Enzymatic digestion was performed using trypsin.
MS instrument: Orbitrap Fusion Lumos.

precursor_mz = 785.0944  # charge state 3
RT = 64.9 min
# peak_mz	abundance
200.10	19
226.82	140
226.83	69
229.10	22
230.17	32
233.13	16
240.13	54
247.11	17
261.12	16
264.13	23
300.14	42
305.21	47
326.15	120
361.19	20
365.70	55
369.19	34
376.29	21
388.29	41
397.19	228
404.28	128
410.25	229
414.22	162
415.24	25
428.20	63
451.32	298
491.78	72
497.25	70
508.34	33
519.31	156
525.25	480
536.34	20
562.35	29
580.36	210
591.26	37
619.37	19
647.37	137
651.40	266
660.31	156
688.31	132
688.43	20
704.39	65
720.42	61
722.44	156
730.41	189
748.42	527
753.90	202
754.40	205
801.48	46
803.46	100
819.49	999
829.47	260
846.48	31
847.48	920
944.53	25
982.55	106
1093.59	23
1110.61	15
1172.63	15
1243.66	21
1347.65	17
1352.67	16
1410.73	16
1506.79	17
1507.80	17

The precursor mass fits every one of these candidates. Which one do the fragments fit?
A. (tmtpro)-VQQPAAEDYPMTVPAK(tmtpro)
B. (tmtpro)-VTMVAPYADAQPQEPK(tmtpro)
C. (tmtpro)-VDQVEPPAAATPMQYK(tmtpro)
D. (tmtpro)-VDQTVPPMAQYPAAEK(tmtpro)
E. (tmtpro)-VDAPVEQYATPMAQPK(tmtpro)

The answer is (tmtpro)-VDQTVPPMAQYPAAEK(tmtpro), option D.

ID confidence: 99%
Labelled peaks: 451.32 -> y1, 580.36 -> y2, 651.40 -> y3, 722.44 -> y4, 819.49 -> y5, 410.25 -> y5²⁺, 982.55 -> y6, 491.78 -> y6²⁺, 1110.61 -> y7, 1506.79 -> y11, 753.90 -> y11²⁺, 404.28 -> b1, 519.31 -> b2, 647.37 -> b3, 748.42 -> b4, 847.48 -> b5, 944.53 -> b6, 1172.63 -> b8, 1243.66 -> b9, 562.35 -> y2-H2O, 801.48 -> y5-H2O, 1093.59 -> y7-NH3, 730.41 -> b4-H2O, 829.47 -> b5-H2O, 376.29 -> a1, 619.37 -> a3, 720.42 -> a4, 200.10 -> int(AQ), 229.10 -> int(PM), 233.13 -> int(YP-CO), 240.13 -> int(PAA), 261.12 -> int(YP), 300.14 -> int(PMA), 326.15 -> int(PPM), 397.19 -> int(PPMA), 428.20 -> int(PMAQ), 525.25 -> int(PPMAQ), 591.26 -> int(PMAQY), 688.31 -> int(PPMAQY), 305.21 -> cleaved tag, 754.40 -> y11²⁺ iso1, 1507.80 -> y11 iso1